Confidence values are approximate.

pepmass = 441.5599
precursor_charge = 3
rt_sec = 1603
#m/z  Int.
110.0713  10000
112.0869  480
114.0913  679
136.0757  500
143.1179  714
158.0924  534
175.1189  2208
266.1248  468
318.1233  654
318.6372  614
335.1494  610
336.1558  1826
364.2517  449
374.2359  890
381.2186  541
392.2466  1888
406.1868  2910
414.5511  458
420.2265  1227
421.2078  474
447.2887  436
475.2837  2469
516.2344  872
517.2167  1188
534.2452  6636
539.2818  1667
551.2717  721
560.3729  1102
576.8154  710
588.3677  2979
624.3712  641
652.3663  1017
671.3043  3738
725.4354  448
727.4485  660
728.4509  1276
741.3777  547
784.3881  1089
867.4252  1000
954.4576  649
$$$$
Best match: [TMTpro]-SM[Oxidation]LHQAC[Carbamidomethyl]R (secure)
Mods: a TMTpro tag on the N-terminus, oxidation on M2 and carbamidomethylation on C7 | Elemental formula: C47[13C]7H92N16[15N]2O16S2 | Mass error: +1.7 ppm | Backbone bonds with an ion: 7 of 7 | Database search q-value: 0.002 | Source protein: Cytoplasmic dynein 1 heavy chain 1 (Dync1h1, Q9JHU4) | Protein positions: 2458-2465 | Species: Mus musculus | Neutral mass: 1321.658 Da
Peak labels: imm. H at 110.0713, y4 at 534.2452, y5 at 671.3043, b3-CH4SO at 588.3677, y3 at 406.1868, b2-CH4SO at 475.2837, y1 at 175.1189, b1 at 392.2466, y5++ at 336.1558, b2 at 539.2818, prec-CH4SO+++ at 420.2265, y4-NH3 at 517.2167, y6 at 784.3881, b3 at 652.3663, y7-CH4SO at 867.4252, y4-H2O at 516.2344, y2-NH3 at 318.1233, a3 at 624.3712, y2 at 335.1494, y1-NH3 at 158.0924, imm. R-NH3 at 112.0869, internal HQ at 266.1248, a1 at 364.2517

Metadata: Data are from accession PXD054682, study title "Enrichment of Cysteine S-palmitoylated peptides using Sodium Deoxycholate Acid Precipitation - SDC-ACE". Organisms in this study: Acyrthosiphon pisum and Mus musculus. Recorded for this sample: material: tissue membrane protein fraction (pooled TMT mix of six tissues); tmt channels: kidney, heart, brain, liver, brown adipose tissue, white adipose tissue (2 replicates each), tissue mixture; extract: SDC-ACE enriched de-palmitoylated peptides; method: TMTpro labelling, high pH RP fractionation, Orbitrap Exploris 480, HCD; fraction: high pH fraction 04. The enzyme used for digestion was trypsin. Dissociation method: HCD.